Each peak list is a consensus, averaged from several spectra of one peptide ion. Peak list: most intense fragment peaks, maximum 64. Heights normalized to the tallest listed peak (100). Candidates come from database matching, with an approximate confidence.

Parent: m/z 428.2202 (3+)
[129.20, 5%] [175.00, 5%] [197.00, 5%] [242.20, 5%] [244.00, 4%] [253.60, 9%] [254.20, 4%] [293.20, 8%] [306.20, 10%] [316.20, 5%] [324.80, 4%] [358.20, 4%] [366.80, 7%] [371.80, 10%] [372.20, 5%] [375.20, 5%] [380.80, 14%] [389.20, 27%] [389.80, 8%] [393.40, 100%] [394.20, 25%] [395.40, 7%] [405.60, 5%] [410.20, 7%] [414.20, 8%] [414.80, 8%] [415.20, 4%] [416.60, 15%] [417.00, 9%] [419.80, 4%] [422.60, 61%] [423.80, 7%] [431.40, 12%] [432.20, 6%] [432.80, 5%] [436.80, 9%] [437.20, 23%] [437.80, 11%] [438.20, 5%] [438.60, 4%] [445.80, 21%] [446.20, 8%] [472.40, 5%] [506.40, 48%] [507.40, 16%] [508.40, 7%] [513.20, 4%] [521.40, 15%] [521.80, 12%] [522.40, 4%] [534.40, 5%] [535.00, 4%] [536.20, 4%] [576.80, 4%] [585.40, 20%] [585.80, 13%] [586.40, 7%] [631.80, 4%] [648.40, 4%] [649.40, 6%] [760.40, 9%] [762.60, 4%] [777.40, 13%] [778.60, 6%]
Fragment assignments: b2 242.20, y2 306.20, b5 2+ 324.80, b6 2+ 389.20, y3 393.40, y3 13C 394.20, prec-H2O 3+ 422.60, b7-H2O 2+ 436.80, b7 2+ 445.80, y4 506.40, y4 13C 507.40, y8 2+ 521.40, b4 534.40, y9 2+ 585.40, b5 648.40, b6 777.40, b6 13C 778.60
Putative IDs:
- IKYENELSMR (confidence 0.99)
Mods: none; Theoretical neutral mass: 1281.6387 Da; Share of listed intensity explained: 54%; Cleavages seen: 7 of 9; Order taken from the database: Y3-E4, M9-R10

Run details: Organism of origin: Danio rerio. Peptides were fragmented with CID. The fragment scans are low resolution (about ±0.5 m/z).